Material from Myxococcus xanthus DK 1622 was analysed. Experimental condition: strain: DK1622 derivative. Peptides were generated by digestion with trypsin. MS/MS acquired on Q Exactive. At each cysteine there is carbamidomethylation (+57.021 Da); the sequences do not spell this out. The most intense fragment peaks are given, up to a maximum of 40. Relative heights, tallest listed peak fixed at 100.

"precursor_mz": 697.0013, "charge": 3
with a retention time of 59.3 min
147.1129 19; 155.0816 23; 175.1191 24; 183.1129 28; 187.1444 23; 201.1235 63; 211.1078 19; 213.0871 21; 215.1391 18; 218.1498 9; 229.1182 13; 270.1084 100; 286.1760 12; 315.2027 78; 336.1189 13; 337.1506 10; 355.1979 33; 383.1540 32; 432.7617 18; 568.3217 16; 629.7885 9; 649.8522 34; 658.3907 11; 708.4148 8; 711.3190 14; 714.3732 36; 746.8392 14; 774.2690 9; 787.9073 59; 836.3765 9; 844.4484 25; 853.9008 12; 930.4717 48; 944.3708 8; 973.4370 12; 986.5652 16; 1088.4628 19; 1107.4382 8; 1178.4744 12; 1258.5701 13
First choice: GPDITIAYGIN[+0.9840]HNEYDPAK
Confidence: firm
Theoretical neutral mass: 2087.9800 Da
Error: +1.0 ppm
Explained intensity: 51%
Protein match: Glyceraldehyde-3-phosphate dehydrogenase (gapA, Q1D8J1)
Residues: 126-144
Species: Myxococcus xanthus
Order not fixed by the main ion series: G1-P2, T5-I6, G9-I10, N13-D16
Identified fragments: 147.1129 is y1 | 218.1498 is y2 | 315.2027 is y3 | 836.3765 is y7 | 973.4370 is y8 | 1088.4628 is y9 | 1258.5701 is y11 | 629.7885 is y11++ | 711.3190 is y12++ | 746.8392 is y13++ | 853.9008 is y15++ | 155.0816 is b2 | 270.1084 is b3 | 201.1235 is y2-NH3 | 187.1444 is IT-CO internal | 213.0871 is PD internal | 215.1391 is IT internal | 229.1182 is DI internal | 286.1760 is TIA internal